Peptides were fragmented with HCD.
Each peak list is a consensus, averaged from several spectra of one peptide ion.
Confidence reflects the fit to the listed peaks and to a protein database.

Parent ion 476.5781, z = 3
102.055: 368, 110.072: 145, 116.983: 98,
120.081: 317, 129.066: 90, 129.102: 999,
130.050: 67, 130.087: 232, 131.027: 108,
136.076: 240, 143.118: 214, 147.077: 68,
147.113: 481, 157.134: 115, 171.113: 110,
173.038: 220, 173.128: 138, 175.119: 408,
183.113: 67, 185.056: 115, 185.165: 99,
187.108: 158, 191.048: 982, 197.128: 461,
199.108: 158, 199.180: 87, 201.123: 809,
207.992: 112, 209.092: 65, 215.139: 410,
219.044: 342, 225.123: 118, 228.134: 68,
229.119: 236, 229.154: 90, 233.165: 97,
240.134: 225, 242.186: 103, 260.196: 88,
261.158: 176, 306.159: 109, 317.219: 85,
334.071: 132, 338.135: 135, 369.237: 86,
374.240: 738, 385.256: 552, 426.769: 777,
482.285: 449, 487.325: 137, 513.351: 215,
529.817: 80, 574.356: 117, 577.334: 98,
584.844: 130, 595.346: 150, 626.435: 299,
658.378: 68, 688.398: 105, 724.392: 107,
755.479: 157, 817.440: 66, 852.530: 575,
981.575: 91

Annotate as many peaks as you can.
175.119: y1 +R
385.256: y3 +PI
513.351: y4 +K
626.435: y5 +L
755.479: y6 +E
852.530: y7 +P
426.769: y7^2+
981.575: y8 +E
219.044: b2 +DC
334.071: b3 +D
369.237: y6-H2O^2+
482.285: y8-H2O^2+
191.048: a2
102.055: E immonium

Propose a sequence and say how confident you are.
DCDIEPELKPIR
Probability: 99%